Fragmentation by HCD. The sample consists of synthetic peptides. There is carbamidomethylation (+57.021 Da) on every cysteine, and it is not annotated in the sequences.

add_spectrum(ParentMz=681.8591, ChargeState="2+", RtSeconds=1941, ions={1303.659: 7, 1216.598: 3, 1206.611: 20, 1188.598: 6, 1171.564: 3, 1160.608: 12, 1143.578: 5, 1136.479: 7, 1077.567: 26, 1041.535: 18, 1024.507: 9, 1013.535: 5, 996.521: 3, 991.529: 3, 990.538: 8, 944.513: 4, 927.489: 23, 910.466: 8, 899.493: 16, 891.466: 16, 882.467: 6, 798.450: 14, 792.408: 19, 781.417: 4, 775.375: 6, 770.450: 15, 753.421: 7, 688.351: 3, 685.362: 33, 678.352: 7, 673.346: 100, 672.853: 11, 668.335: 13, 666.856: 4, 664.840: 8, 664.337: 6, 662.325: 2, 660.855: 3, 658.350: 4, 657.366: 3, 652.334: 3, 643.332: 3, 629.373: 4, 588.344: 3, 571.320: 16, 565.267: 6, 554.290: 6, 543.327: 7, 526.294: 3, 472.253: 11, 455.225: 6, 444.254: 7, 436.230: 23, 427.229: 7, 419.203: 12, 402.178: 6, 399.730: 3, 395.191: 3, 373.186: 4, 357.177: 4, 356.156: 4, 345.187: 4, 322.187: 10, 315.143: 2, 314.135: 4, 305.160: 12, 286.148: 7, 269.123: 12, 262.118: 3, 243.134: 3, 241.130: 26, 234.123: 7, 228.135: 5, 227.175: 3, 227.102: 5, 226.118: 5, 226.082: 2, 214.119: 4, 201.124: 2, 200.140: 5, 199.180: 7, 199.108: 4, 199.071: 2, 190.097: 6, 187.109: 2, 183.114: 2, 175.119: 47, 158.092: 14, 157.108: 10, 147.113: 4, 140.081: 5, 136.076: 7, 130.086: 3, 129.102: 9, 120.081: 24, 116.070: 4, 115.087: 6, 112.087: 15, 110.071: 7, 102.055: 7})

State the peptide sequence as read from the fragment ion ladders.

The neutral mass is 1361.704 Da for the 2+ precursor at m/z 681.8591.

The y-ion series, read from the C-terminus, with a start of 19.018 (water plus a proton):
y1 175.119: +156.101 = R
y2 322.187: +147.068 = F
y3 436.230: +114.043 = N
y4 565.267: +129.037 = E
y5 678.352: +113.085 = L/I
y6 792.408: +114.056 = N
y7 891.466: +99.058 = V
y8 990.538: +99.072 = V
y9 1077.567: +87.029 = S
y10 1206.611: +129.044 = E
What is left from the last y ion to MH+: 156.10 = R

In the b series, reading runs from the N-terminus and begins at a proton (1.007):
b2 286.148: +285.141 = perhaps E + R, or V + W (order unknown)
b3 373.186: +87.038 = S
b4 472.253: +99.067 = V
b5 571.320: +99.067 = V
b6 685.362: +114.042 = N
b7 798.450: +113.088 = L/I
b8 927.489: +129.039 = E
b9 1041.535: +114.046 = N
b10 1188.598: +147.063 = F
(MH+ - H2O) less the final b ion: 156.10 = R

Matched peptide: RESVVNLENFR. Calculated mass: 1361.705 Da. Telling L from I takes more than these masses.

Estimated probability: 99%
Peak annotations: 175.119: y1 | 322.187: y2 | 436.230: y3 | 565.267: y4 | 678.352: y5 | 792.408: y6 | 891.466: y7 | 990.538: y8 | 1077.567: y9 | 1206.611: y10 | 286.148: b2 | 373.186: b3 | 472.253: b4 | 571.320: b5 | 685.362: b6 | 798.450: b7 | 399.730: b7++ | 927.489: b8 | 1041.535: b9 | 1188.598: b10 | 157.108: y1-H2O | 158.092: y1-NH3 | 305.160: y2-NH3 | 419.203: y3-NH3 | 775.375: y6-NH3 | 269.123: b2-NH3 | 356.156: b3-NH3 | 455.225: b4-NH3 | 554.290: b5-NH3 | 668.335: b6-NH3 | 781.417: b7-NH3 | 910.466: b8-NH3 | 1024.507: b9-NH3 | 1171.564: b10-NH3 | 345.187: a3 | 444.254: a4 | 543.327: a5 | 657.366: a6 | 770.450: a7 | 899.493: a8 | 1013.535: a9 | 1160.608: a10 | 672.853: prec-H2O++ | 673.346: prec-NH3++ | 187.109: int(SV) | 200.140: int(NL-CO) | 214.119: int(VN) | 228.135: int(NL) | 234.123: int(NF-CO) | 243.134: int(LE) | 262.118: int(NF) | 357.177: int(NLE) | 102.055: imm E | 112.087: imm R-NH3 | 120.081: imm F